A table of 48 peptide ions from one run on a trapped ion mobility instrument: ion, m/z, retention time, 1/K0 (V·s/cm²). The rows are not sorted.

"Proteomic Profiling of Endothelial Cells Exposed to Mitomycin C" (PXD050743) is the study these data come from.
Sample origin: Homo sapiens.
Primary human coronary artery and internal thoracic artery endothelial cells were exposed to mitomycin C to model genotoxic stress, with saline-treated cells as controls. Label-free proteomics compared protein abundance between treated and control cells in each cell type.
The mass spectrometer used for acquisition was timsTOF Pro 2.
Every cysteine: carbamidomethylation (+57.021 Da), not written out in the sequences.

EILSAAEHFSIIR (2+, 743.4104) RT 42.5 min; 1/K0 = 1.052
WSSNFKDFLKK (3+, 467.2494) RT 29.3 min; 1/K0 = 0.738
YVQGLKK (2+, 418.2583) RT 6.8 min; 1/K0 = 0.783
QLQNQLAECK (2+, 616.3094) RT 11.6 min; 1/K0 = 0.941
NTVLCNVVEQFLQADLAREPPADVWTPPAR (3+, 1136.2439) RT 62.5 min; 1/K0 = 1.102
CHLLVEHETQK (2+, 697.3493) RT 8.6 min; 1/K0 = 0.985
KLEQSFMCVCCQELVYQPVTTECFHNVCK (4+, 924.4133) RT 44.4 min; 1/K0 = 1.058
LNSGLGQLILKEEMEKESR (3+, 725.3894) RT 36.5 min; 1/K0 = 0.980
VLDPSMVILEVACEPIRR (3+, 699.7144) RT 58.4 min; 1/K0 = 0.973
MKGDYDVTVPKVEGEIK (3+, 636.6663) RT 25.8 min; 1/K0 = 0.940
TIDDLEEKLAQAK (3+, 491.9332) RT 29.0 min; 1/K0 = 0.806
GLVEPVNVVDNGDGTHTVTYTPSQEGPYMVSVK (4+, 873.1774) RT 44.6 min; 1/K0 = 1.073
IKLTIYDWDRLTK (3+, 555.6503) RT 42.1 min; 1/K0 = 0.809
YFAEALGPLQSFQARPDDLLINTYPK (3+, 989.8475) RT 58.2 min; 1/K0 = 1.050
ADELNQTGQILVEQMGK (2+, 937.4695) RT 40.0 min; 1/K0 = 1.120
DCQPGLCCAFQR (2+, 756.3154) RT 23.3 min; 1/K0 = 1.003
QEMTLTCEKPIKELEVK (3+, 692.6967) RT 27.0 min; 1/K0 = 0.937
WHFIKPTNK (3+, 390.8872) RT 14.8 min; 1/K0 = 0.738
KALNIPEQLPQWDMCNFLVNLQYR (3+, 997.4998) RT 60.6 min; 1/K0 = 1.035
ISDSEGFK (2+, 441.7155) RT 9.8 min; 1/K0 = 0.785
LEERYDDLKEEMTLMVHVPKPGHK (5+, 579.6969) RT 37.1 min; 1/K0 = 0.857
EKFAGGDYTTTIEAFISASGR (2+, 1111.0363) RT 53.6 min; 1/K0 = 1.250
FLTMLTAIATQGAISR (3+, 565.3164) RT 56.7 min; 1/K0 = 0.894
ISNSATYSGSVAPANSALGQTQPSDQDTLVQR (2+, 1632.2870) RT 29.8 min; 1/K0 = 1.383
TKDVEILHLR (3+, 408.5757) RT 20.7 min; 1/K0 = 0.754
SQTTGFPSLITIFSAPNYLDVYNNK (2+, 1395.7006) RT 62.8 min; 1/K0 = 1.384
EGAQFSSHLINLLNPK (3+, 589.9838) RT 46.9 min; 1/K0 = 0.863
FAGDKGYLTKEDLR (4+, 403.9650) RT 16.6 min; 1/K0 = 0.773
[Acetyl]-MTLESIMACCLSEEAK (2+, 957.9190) RT 61.4 min; 1/K0 = 1.220
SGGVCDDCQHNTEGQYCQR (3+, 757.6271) RT 7.5 min; 1/K0 = 0.872
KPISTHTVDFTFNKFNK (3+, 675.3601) RT 25.2 min; 1/K0 = 0.920
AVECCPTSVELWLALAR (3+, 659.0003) RT 59.6 min; 1/K0 = 0.913
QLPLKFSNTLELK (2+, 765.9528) RT 41.2 min; 1/K0 = 1.104
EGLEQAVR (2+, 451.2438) RT 12.0 min; 1/K0 = 0.806
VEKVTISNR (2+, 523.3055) RT 8.4 min; 1/K0 = 0.873
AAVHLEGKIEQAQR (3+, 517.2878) RT 11.6 min; 1/K0 = 0.812
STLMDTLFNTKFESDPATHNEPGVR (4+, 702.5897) RT 48.5 min; 1/K0 = 0.949
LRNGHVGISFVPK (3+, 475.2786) RT 19.7 min; 1/K0 = 0.875
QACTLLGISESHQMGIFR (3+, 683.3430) RT 45.5 min; 1/K0 = 0.981
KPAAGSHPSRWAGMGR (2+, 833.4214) RT 8.8 min; 1/K0 = 1.064
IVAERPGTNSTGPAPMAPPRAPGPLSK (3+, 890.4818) RT 24.3 min; 1/K0 = 0.992
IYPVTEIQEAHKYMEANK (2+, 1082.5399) RT 32.5 min; 1/K0 = 1.268
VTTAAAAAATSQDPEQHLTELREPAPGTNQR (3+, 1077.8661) RT 25.6 min; 1/K0 = 1.185
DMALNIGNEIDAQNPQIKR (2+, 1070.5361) RT 35.9 min; 1/K0 = 1.217
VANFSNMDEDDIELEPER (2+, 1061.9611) RT 37.1 min; 1/K0 = 1.170
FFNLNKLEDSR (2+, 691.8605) RT 32.5 min; 1/K0 = 1.019
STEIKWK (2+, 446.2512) RT 11.7 min; 1/K0 = 0.807
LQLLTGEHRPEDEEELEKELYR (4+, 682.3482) RT 35.2 min; 1/K0 = 0.927